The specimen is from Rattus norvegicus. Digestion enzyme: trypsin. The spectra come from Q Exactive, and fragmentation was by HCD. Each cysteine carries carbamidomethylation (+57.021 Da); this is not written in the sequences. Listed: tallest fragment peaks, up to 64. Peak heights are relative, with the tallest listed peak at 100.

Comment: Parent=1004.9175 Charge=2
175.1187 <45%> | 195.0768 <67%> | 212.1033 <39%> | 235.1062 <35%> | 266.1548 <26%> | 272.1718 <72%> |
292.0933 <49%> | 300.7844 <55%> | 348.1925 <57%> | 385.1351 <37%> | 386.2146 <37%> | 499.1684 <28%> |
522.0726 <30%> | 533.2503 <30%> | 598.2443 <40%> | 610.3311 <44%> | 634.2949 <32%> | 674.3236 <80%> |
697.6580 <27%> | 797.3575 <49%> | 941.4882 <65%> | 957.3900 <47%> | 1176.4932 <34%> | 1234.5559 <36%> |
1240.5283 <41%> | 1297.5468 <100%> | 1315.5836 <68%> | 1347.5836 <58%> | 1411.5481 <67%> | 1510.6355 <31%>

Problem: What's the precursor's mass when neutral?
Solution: By the relation M = (m/z − 1.00728) × 2, M is 2007.820 Da.

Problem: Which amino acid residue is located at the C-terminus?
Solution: R, that is, arginine.

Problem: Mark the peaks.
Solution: 175.1187 [y1 +R], 272.1718 [y2 +P], 386.2146 [y3 +N], 533.2503 [y4 +M[Oxidation]], 634.2949 [y5 +T], 797.3575 [y6 +Y], 957.3900 [y7 +C], 1240.5283 [y9 +PW], 1297.5468 [y10 +G], 1510.6355 [y12 +VN], 212.1033 [b2 +NP], 598.2443 [b6], 1347.5836 [y11-CH4SO], 195.0768 [b2-NH3], 385.1351 [internal-PDGD]

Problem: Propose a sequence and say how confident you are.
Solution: NPDGDVNGPWCYTM[Oxidation]NPR
Confidence in the match: 99%